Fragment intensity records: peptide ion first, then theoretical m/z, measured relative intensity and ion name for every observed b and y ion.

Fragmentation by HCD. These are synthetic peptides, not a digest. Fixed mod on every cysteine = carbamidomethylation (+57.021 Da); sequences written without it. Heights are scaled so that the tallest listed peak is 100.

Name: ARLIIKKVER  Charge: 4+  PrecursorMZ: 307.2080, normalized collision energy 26
175.1190 <11> "y1"
202.1186 <1> "y3++"
228.1455 <45> "b2"
258.1728 <8> "y6+++"
266.1661 <6> "y4++"
295.8675 <1> "y7+++"
304.1616 <12> "y2"
330.2136 <72> "y5++"
341.2296 <74> "b3"
385.5959 <7> "y9+++"
386.7556 <79> "y6++"
403.2299 <33> "y3"
412.2975 <2> "b7++"
443.2976 <9> "y7++"
454.3136 <40> "b4"
499.8397 <1> "y8++"
531.3250 <100> "y4"
567.3977 <2> "b5"
659.4199 <25> "y5"
695.4927 <3> "b6"
772.5040 <1> "y6"

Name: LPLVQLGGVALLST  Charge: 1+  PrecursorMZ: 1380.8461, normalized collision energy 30
211.1441 <65> "b2"
324.2282 <27> "b3"
423.2966 <42> "b4"
551.3552 <100> "b5"
664.4392 <40> "b6"
721.4607 <15> "b7"
778.4822 <33> "b8"
877.5505 <37> "b9"
948.5877 <61> "b10"
1061.6718 <19> "b11"

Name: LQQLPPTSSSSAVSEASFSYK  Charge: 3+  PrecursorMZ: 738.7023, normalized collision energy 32
147.1128 <50> "y1"
242.1499 <72> "b2"
310.1761 <15> "y2"
370.2085 <73> "b3"
397.2082 <28> "y3"
483.2926 <30> "b4"
544.2766 <21> "y4"
631.3086 <30> "y5"
702.3457 <23> "y6"
831.3883 <33> "y7"
866.4072 <58> "y17++"
918.4203 <100> "y8"
1017.4888 <30> "y9"
1088.5259 <15> "y10"
1175.5579 <10> "y11"

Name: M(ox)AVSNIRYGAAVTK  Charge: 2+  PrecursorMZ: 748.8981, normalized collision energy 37
147.1128 <56> "y1"
219.0798 <50> "b2"
248.1605 <100> "y2"
318.1482 <38> "b3"
347.2289 <13> "y3"
418.2660 <9> "y4"
489.3031 <4> "y5"
504.7502 <9> "b9++"
540.2687 <12> "b10++"
546.3246 <4> "y6"
546.8116 <3> "y10++"
575.7873 <5> "b11++"
590.3276 <9> "y11++"
639.8619 <8> "y12++"
709.3879 <7> "y7"
788.4083 <4> "b7"
865.4890 <13> "y8"
978.5731 <6> "y9"
1008.4931 <4> "b9"
1079.5303 <7> "b10"
1092.6160 <8> "y10"
1150.5674 <24> "b11"
1179.6481 <52> "y11"
1249.6357 <16> "b12"
1278.7164 <23> "y12"
1349.7535 <5> "y13"